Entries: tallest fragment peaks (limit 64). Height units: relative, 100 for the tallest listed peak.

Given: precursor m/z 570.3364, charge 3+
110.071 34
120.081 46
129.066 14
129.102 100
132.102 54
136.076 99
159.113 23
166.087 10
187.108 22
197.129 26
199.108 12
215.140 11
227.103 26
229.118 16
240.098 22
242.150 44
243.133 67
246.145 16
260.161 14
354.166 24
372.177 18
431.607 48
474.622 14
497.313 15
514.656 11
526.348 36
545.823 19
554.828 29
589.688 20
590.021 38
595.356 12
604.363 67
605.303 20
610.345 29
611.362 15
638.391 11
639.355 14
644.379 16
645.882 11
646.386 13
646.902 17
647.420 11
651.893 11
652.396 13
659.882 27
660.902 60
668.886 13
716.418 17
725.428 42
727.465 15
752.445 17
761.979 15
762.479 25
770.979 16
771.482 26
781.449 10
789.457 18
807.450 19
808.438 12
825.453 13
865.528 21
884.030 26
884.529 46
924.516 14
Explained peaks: 243.13 -> y2-NH3, 604.36 -> b10++, 660.90 -> b11++, 132.10 -> y1, 242.15 -> y2-H2O, 725.43 -> b12++, 526.35 -> b4, 554.83 -> b9++, 865.53 -> b7, 545.82 -> b9-H2O++, 789.46 -> b13++, 372.18 -> y3-NH3, 716.42 -> b12-H2O++, 752.45 -> b6, 497.31 -> b8++, 260.16 -> y2, 652.40 -> b11-NH3++, 595.36 -> b10-H2O++, 651.89 -> b11-H2O++
Rank 1: QRLKPEIKDVIEQL (0.99)
Chemical formula: C76H133N21O23
Precursor mass error: -0.6 ppm
Cleavages seen: 9 of 13
Residues the ladder does not order: Q1-K4, P5-E6

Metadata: Species listed for the study: Escherichia coli and Homo sapiens. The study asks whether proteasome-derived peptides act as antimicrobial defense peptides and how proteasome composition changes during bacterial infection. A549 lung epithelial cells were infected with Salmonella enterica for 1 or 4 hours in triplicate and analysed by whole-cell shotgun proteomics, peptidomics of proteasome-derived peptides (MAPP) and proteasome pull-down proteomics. Sample details: strain: A549; material: cells. No protease digestion was performed before the peptides were measured. Acquisition details: instrument Orbitrap Exploris 480, fragmentation HCD.